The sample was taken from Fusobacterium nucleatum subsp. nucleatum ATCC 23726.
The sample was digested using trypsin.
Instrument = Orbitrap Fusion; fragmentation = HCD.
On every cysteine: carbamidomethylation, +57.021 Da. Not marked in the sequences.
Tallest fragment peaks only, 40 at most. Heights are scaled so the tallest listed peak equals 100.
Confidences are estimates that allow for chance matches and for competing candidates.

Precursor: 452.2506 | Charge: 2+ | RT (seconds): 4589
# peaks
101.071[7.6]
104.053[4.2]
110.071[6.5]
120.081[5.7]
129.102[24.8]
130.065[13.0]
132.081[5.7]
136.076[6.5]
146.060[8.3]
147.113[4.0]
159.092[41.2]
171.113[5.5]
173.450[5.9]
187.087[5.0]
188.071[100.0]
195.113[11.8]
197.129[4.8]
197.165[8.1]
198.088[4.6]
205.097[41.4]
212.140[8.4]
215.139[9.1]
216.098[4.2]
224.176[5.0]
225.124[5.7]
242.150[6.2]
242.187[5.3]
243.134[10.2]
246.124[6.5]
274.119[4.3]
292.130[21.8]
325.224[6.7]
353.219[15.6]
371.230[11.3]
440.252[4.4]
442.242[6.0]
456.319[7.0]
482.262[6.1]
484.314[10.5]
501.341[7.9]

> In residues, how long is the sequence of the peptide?
Residue count: 7.

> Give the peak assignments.
y1 = 205.10 | y2 = 292.13 | b2 = 242.19 | b3 = 371.23 | b4 = 484.31 | y1-H2O = 187.09 | y2-H2O = 274.12 | b2-H2O = 224.18 | b3-H2O = 353.22 | a4 = 456.32 | immonium Q = 101.07 | immonium W = 159.09

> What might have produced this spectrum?
KLEIQSW, 99%

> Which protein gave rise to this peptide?
Glycerol-3-phosphate dehydrogenase [NAD(P)+] (gpsA, Q8RF18), residues 329 to 335.